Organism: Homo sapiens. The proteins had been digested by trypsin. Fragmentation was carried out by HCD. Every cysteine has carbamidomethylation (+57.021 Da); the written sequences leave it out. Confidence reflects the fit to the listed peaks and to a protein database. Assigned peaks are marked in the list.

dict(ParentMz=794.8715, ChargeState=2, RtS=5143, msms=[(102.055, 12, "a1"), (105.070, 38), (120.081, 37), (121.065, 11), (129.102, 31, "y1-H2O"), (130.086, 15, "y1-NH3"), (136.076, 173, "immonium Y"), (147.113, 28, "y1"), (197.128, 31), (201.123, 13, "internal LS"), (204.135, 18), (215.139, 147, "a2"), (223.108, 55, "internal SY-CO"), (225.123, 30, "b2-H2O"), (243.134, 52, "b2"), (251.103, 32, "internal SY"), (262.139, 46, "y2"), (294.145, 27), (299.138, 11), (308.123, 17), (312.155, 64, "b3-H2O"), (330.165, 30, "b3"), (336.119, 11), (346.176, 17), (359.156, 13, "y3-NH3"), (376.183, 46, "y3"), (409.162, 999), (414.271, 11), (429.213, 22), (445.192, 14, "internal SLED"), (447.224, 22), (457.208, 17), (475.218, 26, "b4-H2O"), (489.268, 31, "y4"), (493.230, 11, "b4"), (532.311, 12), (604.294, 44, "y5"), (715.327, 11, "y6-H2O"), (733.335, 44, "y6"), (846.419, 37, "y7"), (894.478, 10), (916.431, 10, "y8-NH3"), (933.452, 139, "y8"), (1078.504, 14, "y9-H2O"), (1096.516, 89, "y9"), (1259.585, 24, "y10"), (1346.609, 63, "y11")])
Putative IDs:
- ELSYYSLEDLNN(+0.98)K	98%
Modified residues: deamidation on N12
Elemental formula: C70H105N15O27
Mass error: -1.2 ppm
Bond coverage: 11 of 12
Organism: Homo sapiens
Measured neutral mass: 1587.728 Da